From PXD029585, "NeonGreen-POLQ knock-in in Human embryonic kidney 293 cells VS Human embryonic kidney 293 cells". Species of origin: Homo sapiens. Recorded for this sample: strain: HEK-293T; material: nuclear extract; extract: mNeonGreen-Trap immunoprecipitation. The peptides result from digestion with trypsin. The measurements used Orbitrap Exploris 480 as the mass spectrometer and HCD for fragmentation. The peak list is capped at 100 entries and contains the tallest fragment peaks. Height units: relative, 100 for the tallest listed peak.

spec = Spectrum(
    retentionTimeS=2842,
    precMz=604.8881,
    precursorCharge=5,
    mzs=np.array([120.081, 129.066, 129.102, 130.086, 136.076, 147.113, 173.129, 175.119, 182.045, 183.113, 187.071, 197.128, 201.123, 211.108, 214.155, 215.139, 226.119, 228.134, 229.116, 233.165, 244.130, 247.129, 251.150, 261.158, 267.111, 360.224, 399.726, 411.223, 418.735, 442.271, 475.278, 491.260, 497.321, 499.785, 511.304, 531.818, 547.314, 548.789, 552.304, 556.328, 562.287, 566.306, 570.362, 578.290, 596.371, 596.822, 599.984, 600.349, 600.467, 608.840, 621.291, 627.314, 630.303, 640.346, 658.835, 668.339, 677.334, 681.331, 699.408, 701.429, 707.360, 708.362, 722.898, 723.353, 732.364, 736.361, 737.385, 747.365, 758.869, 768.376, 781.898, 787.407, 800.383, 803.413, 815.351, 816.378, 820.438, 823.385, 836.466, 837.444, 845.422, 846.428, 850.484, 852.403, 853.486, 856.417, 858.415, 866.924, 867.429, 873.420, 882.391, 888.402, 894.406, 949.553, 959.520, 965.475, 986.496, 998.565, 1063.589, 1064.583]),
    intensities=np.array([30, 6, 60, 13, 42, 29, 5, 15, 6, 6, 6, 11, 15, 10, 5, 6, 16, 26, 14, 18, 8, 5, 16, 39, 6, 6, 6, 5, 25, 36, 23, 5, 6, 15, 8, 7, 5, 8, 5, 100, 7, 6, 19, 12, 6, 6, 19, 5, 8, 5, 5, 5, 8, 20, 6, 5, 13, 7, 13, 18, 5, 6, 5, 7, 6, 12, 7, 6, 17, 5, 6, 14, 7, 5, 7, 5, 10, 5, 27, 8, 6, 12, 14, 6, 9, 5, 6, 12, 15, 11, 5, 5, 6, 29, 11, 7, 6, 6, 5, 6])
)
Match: VQIDTFKENENGEYTEHLHSASCQIK, 0.90
Theoretical neutral mass: 3019.3982 Da; Intensity explained: 25%; Bonds covered: 11 of 25; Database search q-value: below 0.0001; Protein: Alpha-globin transcription factor CP2 (TFCP2, Q12800); Residues: 211-236; Order not shown by the fragments: V1-Q2, I3-G12, T15-E16, S20-A21, C23-I25
Peak labels: 147.113 (y(1)+), 491.260 (y(4)+), 578.290 (y(5)+), 736.361 (y(7)+), 873.420 (y(8)+), 986.496 (y(9)+), 562.287 (y(10)++), 677.334 (y(12)++), 758.869 (y(13)++), 823.385 (y(14)++), 228.134 (b(2)+), 129.102 (y(1)-H2O+), 130.086 (y(1)-NH3+), 668.339 (y(12)-H2O++), 211.108 (b(2)-NH3+), 120.081 (Imm-F), 136.076 (Imm-Y)